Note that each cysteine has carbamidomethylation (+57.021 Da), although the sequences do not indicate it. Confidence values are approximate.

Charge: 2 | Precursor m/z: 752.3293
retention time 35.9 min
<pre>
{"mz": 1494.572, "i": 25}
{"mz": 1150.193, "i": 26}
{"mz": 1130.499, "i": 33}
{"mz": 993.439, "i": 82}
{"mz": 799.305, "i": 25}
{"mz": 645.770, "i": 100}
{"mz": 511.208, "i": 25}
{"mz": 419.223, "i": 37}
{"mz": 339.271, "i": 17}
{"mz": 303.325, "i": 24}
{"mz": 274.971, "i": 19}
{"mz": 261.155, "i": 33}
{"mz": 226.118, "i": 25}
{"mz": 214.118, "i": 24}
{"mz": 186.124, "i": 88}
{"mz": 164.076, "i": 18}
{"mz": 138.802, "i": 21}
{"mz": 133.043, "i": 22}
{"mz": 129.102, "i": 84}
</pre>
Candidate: NVCHGSDSVESANK (90%)
PTMs: only the fixed ones; Elemental formula: C58H94N20O25S; Calculated mass: 1502.6420 Da; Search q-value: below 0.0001; Precursor neutral mass: 1502.644 Da
What each peak is:
<pre>
{"mz": 1494.572, "i": 25} ?
{"mz": 1150.193, "i": 26} ?
{"mz": 1130.499, "i": 33} y11
{"mz": 993.439, "i": 82} y10
{"mz": 799.305, "i": 25} ?
{"mz": 645.770, "i": 100} y12 2+
{"mz": 511.208, "i": 25} b4
{"mz": 419.223, "i": 37} y4
{"mz": 339.271, "i": 17} ?
{"mz": 303.325, "i": 24} ?
{"mz": 274.971, "i": 19} ?
{"mz": 261.155, "i": 33} y2
{"mz": 226.118, "i": 25} ?
{"mz": 214.118, "i": 24} b2
{"mz": 186.124, "i": 88} a2
{"mz": 164.076, "i": 18} ?
{"mz": 138.802, "i": 21} ?
{"mz": 133.043, "i": 22} C(cam) immonium
{"mz": 129.102, "i": 84} y1-H2O
</pre>

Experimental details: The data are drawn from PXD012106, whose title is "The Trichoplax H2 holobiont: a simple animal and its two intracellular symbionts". Material from Trichoplax sp. H2 was analysed. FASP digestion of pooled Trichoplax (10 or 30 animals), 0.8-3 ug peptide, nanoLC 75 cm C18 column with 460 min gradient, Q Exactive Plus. Sample conditions: material: whole animals. Digested with trypsin. Precursors were fragmented using HCD.